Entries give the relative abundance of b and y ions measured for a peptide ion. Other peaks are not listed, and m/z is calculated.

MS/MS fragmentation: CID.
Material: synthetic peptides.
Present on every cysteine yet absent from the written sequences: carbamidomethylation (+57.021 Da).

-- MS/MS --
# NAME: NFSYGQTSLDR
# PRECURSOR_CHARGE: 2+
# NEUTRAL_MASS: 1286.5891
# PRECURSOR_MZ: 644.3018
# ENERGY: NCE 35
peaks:
1. 1113.48 (0.04) "b10"
2. 1026.49 (1.00) "y9"
3. 998.46 (0.03) "b9"
4. 939.45 (0.48) "y8"
5. 885.37 (0.03) "b8"
6. 798.34 (0.05) "b7"
7. 776.39 (0.61) "y7"
8. 719.37 (0.08) "y6"
9. 697.29 (0.05) "b6"
10. 591.31 (0.17) "y5"
11. 587.28 (0.12) "y10++"
12. 569.24 (0.02) "b5"
13. 513.75 (0.05) "y9++"
14. 512.21 (0.02) "b4"
15. 490.26 (0.12) "y4"
16. 470.23 (0.01) "y8++"
17. 403.23 (0.07) "y3"
18. 349.15 (0.10) "b3"
19. 290.15 (0.06) "y2"
20. 262.12 (0.36) "b2"

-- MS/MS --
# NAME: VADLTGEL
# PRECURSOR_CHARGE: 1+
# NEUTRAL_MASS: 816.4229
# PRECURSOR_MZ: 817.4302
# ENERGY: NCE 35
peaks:
1. 686.34 (1.00) "b7"
2. 647.32 (0.07) "y6"
3. 557.29 (0.11) "b6"
4. 532.30 (0.06) "y5"
5. 500.27 (0.19) "b5"
6. 419.21 (0.09) "y4"
7. 399.22 (0.04) "b4"
8. 286.14 (0.03) "b3"

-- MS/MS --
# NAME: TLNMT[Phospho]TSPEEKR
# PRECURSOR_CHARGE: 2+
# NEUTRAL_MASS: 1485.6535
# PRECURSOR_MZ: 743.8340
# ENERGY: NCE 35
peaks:
1. 1312.55 (0.03) "b11"
2. 1272.53 (0.07) "y10"
3. 1184.45 (0.05) "b10"
4. 1158.49 (0.10) "y9"
5. 1055.41 (0.04) "b9"
6. 1027.45 (0.18) "y8"
7. 926.37 (0.17) "b8"
8. 829.32 (0.13) "b7"
9. 745.38 (0.02) "y6"
10. 693.31 (0.07) "y11++"
11. 658.35 (1.00) "y5"
12. 656.78 (0.07) "b11++"
13. 641.24 (0.05) "b5"
14. 636.77 (0.74) "y10++"
15. 579.75 (0.21) "y9++"
16. 561.30 (0.18) "y4"
17. 514.23 (0.07) "y8++"
18. 460.22 (0.13) "b4"
19. 432.26 (0.28) "y3"
20. 423.72 (0.06) "y7++"
21. 373.20 (0.06) "y6++"
22. 329.18 (0.21) "b3"
23. 303.21 (0.29) "y2"
24. 215.14 (0.03) "b2"

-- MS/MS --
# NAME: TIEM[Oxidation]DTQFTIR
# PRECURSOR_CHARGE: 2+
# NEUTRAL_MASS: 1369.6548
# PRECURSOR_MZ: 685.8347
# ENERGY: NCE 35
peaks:
1. 1196.55 (0.06) "b10"
2. 1156.53 (0.43) "y9"
3. 1083.47 (0.09) "b9"
4. 1027.49 (0.27) "y8"
5. 982.42 (0.11) "b8"
6. 880.45 (0.24) "y7"
7. 835.35 (0.11) "b7"
8. 765.43 (0.14) "y6"
9. 707.29 (0.05) "b6"
10. 664.38 (0.22) "y5"
11. 635.31 (0.08) "y10++"
12. 606.24 (0.09) "b5"
13. 578.77 (1.00) "y9++"
14. 536.32 (0.43) "y4"
15. 514.25 (0.02) "y8++"
16. 491.22 (0.07) "b4"
17. 389.25 (0.33) "y3"
18. 344.18 (0.05) "b3"
19. 288.20 (0.14) "y2"
20. 215.14 (0.06) "b2"

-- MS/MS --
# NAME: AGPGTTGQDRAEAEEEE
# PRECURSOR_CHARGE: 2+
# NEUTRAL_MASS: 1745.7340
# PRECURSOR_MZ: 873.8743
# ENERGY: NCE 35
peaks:
1. 1470.65 (0.13) "b15"
2. 1363.56 (0.06) "y12"
3. 1341.60 (0.47) "b14"
4. 1262.51 (0.20) "y11"
5. 1212.56 (0.39) "b13"
6. 1205.49 (0.04) "y10"
7. 1141.52 (0.52) "b12"
8. 1077.43 (0.10) "y9"
9. 1012.48 (0.09) "b11"
10. 962.41 (0.09) "y8"
11. 941.44 (0.07) "b10"
12. 838.36 (0.04) "y16++"
13. 809.84 (0.11) "y15++"
14. 806.31 (0.03) "y7"
15. 800.35 (1.00) "b16++"
16. 785.34 (0.12) "b9"
17. 761.32 (0.03) "y14++"
18. 735.83 (0.47) "b15++"
19. 735.27 (0.04) "y6"
20. 682.28 (0.03) "y12++"
21. 671.31 (0.09) "b14++"
22. 670.32 (0.01) "b8"
23. 631.76 (0.04) "y11++"
24. 606.23 (0.14) "y5"
25. 603.25 (0.02) "y10++"
26. 542.26 (0.02) "b7"
27. 535.19 (0.06) "y4"
28. 485.24 (0.01) "b6"
29. 406.15 (0.12) "y3"
30. 277.10 (0.04) "y2"

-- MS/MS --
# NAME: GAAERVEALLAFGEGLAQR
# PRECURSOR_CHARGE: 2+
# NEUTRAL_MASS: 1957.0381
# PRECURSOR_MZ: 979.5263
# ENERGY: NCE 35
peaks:
1. 1783.93 (0.26) "b18"
2. 1655.88 (0.12) "b17"
3. 1584.84 (0.10) "b16"
4. 1473.81 (0.43) "y14"
5. 1471.75 (0.12) "b15"
6. 1414.73 (0.76) "b14"
7. 1374.74 (0.38) "y13"
8. 1285.69 (0.14) "b13"
9. 1245.69 (1.00) "y12"
10. 1228.67 (0.30) "b12"
11. 1174.66 (0.34) "y11"
12. 1081.60 (0.32) "b11"
13. 1061.57 (0.37) "y10"
14. 1010.56 (0.28) "b10"
15. 951.02 (0.61) "y18++"
16. 948.49 (0.80) "y9"
17. 915.50 (0.11) "y17++"
18. 897.48 (0.27) "b9"
19. 892.47 (0.03) "b18++"
20. 879.98 (0.09) "y16++"
21. 877.45 (0.40) "y8"
22. 828.44 (0.05) "b17++"
23. 815.46 (0.83) "y15++"
24. 792.92 (0.04) "b16++"
25. 784.39 (0.14) "b8"
26. 736.38 (0.02) "b15++"
27. 730.38 (0.28) "y7"
28. 713.36 (0.61) "b7"
29. 707.87 (0.02) "b14++"
30. 687.87 (0.03) "y13++"
31. 673.36 (0.05) "y6"
32. 623.35 (0.02) "y12++"
33. 614.84 (0.03) "b12++"
34. 587.83 (0.04) "y11++"
35. 584.32 (0.07) "b6"
36. 544.32 (0.51) "y5"
37. 541.30 (0.02) "b11++"
38. 487.30 (0.03) "y4"
39. 485.25 (0.15) "b5"
40. 374.21 (0.03) "y3"
41. 329.15 (0.02) "b4"